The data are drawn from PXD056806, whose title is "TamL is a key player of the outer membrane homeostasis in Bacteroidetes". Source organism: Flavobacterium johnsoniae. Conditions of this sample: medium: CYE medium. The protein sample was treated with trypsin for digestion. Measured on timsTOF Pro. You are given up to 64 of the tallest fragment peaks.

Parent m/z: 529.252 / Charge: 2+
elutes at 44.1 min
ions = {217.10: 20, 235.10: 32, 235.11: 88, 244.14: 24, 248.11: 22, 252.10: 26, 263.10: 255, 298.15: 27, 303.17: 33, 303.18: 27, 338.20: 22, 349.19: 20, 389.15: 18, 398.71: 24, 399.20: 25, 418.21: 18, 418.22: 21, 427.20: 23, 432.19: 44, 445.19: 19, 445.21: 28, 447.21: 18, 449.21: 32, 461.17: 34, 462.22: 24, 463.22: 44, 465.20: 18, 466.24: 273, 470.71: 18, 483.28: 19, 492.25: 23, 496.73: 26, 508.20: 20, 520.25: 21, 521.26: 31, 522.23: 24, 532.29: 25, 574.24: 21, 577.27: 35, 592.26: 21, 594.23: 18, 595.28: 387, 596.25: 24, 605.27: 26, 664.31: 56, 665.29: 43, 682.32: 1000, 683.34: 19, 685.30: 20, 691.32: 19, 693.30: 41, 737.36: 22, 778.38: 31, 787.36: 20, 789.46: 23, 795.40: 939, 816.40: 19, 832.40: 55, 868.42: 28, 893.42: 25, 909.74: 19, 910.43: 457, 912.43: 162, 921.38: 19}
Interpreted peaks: 303.18 is y2+ +QR | 466.24 is y3+ +Y | 595.28 is y4+ +E | 298.15 is y4++ | 682.32 is y5+ +S | 795.40 is y6+ +L | 910.43 is y7+ +D | 263.10 is b2+ +FD | 463.22 is b4+ +LS | 592.26 is b5+ +E | 449.21 is y3-NH3+ | 577.27 is y4-H2O+ | 664.31 is y5-H2O+ | 665.29 is y5-NH3+ | 445.21 is b4-H2O+ | 235.11 is a2+ | 520.25 is p-H2O++ | 445.19 is internal DLSE
Putative peptide: FDLSEYQR, probability 99%
Modified residues: none; Chemical formula: C47H68N12O16; Calculated mass: 1056.4876 Da; Intensity explained: 75%; Protein: Hypothetical lipoprotein (Fjoh_4673, A5FAT9); Residues: 111-118; Residues whose order the peaks leave open: Q7-R8